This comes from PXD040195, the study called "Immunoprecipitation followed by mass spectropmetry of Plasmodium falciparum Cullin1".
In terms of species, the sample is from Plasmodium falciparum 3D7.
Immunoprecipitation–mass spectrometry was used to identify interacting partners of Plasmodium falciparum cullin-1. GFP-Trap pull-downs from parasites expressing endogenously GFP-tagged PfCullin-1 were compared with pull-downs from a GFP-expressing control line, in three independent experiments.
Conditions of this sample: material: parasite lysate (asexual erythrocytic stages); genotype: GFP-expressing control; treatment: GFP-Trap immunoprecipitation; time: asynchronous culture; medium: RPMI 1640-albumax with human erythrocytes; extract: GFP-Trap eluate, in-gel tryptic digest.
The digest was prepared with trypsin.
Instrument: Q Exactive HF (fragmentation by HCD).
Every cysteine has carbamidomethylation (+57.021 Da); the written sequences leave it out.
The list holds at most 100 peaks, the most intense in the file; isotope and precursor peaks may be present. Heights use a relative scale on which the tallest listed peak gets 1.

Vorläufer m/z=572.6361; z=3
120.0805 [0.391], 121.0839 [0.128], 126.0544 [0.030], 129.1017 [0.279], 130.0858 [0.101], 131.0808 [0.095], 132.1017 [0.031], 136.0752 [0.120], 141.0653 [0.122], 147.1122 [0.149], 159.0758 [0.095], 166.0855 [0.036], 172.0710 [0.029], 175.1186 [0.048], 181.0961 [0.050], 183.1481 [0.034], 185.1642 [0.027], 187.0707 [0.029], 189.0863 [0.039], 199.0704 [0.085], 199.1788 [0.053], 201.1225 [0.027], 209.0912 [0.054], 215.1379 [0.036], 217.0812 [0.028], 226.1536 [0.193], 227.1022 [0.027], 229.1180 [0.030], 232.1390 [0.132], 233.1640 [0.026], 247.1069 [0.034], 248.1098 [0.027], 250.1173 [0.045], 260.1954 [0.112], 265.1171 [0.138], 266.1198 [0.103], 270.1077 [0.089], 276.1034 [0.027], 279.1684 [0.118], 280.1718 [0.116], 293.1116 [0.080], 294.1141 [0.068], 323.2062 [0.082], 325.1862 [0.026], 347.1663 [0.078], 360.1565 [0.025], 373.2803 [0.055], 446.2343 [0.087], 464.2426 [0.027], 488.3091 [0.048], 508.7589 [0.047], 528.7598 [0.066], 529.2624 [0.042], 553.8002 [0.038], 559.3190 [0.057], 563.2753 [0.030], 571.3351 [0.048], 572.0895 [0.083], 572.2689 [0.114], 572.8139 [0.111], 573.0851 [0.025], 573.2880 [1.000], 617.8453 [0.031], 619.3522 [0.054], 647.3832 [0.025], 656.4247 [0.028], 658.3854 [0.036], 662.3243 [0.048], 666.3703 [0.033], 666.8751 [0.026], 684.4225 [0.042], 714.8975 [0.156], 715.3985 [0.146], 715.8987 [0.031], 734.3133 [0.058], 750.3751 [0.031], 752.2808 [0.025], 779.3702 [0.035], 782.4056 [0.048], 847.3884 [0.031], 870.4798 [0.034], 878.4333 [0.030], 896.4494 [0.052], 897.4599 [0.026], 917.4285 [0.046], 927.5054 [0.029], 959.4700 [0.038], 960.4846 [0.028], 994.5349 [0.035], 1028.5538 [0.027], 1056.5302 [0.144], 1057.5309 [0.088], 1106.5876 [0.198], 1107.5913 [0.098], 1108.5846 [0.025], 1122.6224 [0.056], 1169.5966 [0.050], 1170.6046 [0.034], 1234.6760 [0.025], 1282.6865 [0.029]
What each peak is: 147.1122 (y1 +K) | 260.1954 (y2 +L) | 373.2803 (y3 +I) | 488.3091 (y4 +D) | 619.3522 (y5 +M) | 782.4056 (y6 +Y) | 896.4494 (y7 +N) | 1106.5876 (y9 +PL) | 553.8002 (y9++) | 1234.6760 (y10 +K) | 617.8453 (y10++) | 666.3703 (y11++ +P) | 714.8975 (y12++ +P) | 159.0758 (b2 +AS) | 129.1017 (y1-H2O) | 130.0858 (y1-NH3) | 878.4333 (y7-H2O) | 141.0653 (b2-H2O) | 270.1077 (b3-H2O) | 131.0808 (a2) | 323.2062 (internal PPK) | 325.1862 (internal PLN) | 360.1565 (internal MDI) | 647.3832 (internal PPKPLN) | 734.3133 (internal PLNYMD) | 136.0752 (imm Y) | 666.8751 (y11++ iso1) | 715.3985 (y12++ iso1) | 715.8987 (y12++ iso2) | 897.4599 (y7 iso1) | 1107.5913 (y9 iso1)
Rank 1: ASEPPKPLNYMDILK
Estimated confidence: fairly confident, 90%
Alternative assignments: -
Chemical formula: C78H126N18O23S | Intensity explained: 33% | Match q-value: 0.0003 | Protein: Thioredoxin-related protein, putative (PF3D7_1352500, Q8IDH5) | Position in protein: 137-151 | Precursor neutral mass: 1714.886 Da